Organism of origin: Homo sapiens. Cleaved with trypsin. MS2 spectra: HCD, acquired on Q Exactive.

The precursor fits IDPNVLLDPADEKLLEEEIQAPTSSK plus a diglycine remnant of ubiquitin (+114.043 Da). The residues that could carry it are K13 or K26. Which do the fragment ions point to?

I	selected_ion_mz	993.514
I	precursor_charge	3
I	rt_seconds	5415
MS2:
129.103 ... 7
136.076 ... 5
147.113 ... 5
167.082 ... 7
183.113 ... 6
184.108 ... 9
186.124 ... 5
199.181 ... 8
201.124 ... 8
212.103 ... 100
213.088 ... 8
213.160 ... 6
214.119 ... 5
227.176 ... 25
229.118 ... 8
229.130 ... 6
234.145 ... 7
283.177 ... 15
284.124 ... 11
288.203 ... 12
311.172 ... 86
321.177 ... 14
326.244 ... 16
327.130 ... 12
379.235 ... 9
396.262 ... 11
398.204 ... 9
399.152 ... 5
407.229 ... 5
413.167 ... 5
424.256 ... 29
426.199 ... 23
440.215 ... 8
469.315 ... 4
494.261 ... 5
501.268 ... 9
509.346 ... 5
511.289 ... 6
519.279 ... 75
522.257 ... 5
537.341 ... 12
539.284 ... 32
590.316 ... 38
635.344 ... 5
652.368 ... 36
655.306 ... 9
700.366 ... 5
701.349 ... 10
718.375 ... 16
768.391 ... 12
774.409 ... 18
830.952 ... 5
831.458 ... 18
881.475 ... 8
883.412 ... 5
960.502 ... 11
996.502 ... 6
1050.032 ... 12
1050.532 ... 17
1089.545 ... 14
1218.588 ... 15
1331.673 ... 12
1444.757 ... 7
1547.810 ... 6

The modification is assigned to K13: IDPNVLLDPADEK(gg)LLEEEIQAPTSSK. Putting the modification on K13 matches y5 at 519.279, y6 at 590.316 and y8 at 831.458; putting it on K26 does not.

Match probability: 0.99
Peaks accounted for: {"y1": 147.113, "y2": 234.145, "y3": 321.177, "y5": 519.279, "y6": 590.316, "y7": 718.375, "y8": 831.458, "y9": 960.502, "y10": 1089.545, "y11": 1218.588, "y12": 1331.673, "y13": 1444.757, "y18++": 1050.032, "b2": 229.118, "b4": 440.215, "b5": 539.284, "b6": 652.368, "y1-H2O": 129.103, "y5-H2O": 501.268, "y7-H2O": 700.366, "y7-NH3": 701.349, "y8-H2O++": 407.229, "b5-NH3": 522.257, "b6-NH3": 635.344, "a2": 201.124, "a5": 511.289, "internal-PN-CO": 184.108, "internal-NV-CO": 186.124, "internal-LL-CO": 199.181, "internal-PN": 212.103, "internal-DP": 213.088, "internal-VL": 213.160, "internal-NV": 214.119, "internal-LL": 227.176, "internal-DPA": 284.124, "internal-PNV": 311.172, "internal-VLL": 326.244, "internal-DPN": 327.130, "internal-QAPT": 398.204, "internal-DPAD": 399.152, "internal-PADE": 413.167, "internal-PNVL": 424.256, "internal-DPNV": 426.199, "internal-K(gg)LL": 469.315, "internal-PNVLL": 537.341, "internal-PADEK(gg)": 655.306, "internal-PADEK(gg)L": 768.391, "y18++ M+1": 1050.532}